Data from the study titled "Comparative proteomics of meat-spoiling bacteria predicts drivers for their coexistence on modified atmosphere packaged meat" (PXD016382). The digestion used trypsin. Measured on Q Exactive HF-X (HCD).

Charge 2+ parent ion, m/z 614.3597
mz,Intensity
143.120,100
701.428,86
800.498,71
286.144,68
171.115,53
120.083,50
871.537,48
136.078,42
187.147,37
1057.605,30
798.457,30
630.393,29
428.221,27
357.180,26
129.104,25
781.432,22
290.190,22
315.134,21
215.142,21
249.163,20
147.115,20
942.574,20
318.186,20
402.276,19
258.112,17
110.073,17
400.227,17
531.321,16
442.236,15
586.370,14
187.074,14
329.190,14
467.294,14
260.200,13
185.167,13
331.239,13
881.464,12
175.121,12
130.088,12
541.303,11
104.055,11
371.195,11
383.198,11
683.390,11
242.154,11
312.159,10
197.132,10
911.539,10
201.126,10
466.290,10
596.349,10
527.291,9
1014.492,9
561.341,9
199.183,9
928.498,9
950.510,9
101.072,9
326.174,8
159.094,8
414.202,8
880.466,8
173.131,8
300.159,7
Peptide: GLDAAVAVEAALK [99%]
Modified residues: none
Theoretical neutral mass: 1226.6871 Da
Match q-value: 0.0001
Order not shown by the fragments: G1-L2
Annotation: a2 143.12 | y7 701.43 | y8 800.50 | b3 286.14 | b2 171.12 | y9 871.54 | y11 1057.61 | y6 630.39 | b5 428.22 | b4 357.18 | y1-18 129.10 | y1 147.12 | y10 942.57 | y4 402.28 | internal-DAA 258.11 | a5 400.23 | y5 531.32 | internal-DA 187.07 | y2 260.20 | y3 331.24 | y1-17 130.09 | internal-LDAA 371.20 | internal-AAV 242.15 | b6 527.29 | b11-18 950.51 | internal-LDA 300.16